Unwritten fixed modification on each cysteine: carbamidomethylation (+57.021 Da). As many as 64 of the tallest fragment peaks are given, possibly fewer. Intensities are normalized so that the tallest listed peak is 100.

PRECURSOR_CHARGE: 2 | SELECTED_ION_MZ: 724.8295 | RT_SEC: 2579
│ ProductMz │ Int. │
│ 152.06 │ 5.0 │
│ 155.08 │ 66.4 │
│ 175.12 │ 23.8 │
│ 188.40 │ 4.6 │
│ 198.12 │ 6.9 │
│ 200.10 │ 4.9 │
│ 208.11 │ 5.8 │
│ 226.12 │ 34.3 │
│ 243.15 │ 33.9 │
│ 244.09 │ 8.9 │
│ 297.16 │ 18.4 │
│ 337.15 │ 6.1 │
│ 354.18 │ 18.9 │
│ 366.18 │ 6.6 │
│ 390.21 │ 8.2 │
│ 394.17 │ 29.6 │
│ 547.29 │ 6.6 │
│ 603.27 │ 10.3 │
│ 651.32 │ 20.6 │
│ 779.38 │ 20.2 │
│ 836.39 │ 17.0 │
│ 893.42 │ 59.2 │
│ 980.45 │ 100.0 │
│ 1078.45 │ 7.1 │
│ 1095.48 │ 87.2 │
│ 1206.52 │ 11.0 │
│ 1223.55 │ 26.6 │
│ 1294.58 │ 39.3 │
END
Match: GPAQDSGGGAFNNTR 0.99
Theoretical neutral mass: 1447.6440 Da; Error: +0.3 ppm; Backbone bonds with an ion: 10 of 14; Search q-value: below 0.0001; Protein match: Non-ribosomal peptide synthase (SPO0849, Q5LV53); Position in protein: 2024-2038; Organism: Ruegeria pomeroyi; Residues whose order the peaks leave open: G1-P2, G9-A10, F11-N12, N13-T14
Peak identities:
  155.08 b2
  175.12 y1
  198.12 a3
  200.10 AQ internal
  208.11 b3-H2O
  226.12 b3
  244.09 QD internal
  297.16 PAQ internal
  337.15 b4-NH3
  354.18 b4
  390.21 y3
  603.27 y12-H2O^2
  651.32 y5
  779.38 y7
  836.39 y8
  893.42 y9
  980.45 y10
  1078.45 y11-NH3
  1095.48 y11
  1206.52 y12-NH3
  1223.55 y12
  1294.58 y13

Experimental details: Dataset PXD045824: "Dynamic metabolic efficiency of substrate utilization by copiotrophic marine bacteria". Organisms in this study: Alteromonas macleodii and Ruegeria pomeroyi DSS-3. Sample details: strain: DSS-3; material: cells; medium: acetate. Proteins were digested with trypsin. Spectra from Orbitrap Fusion.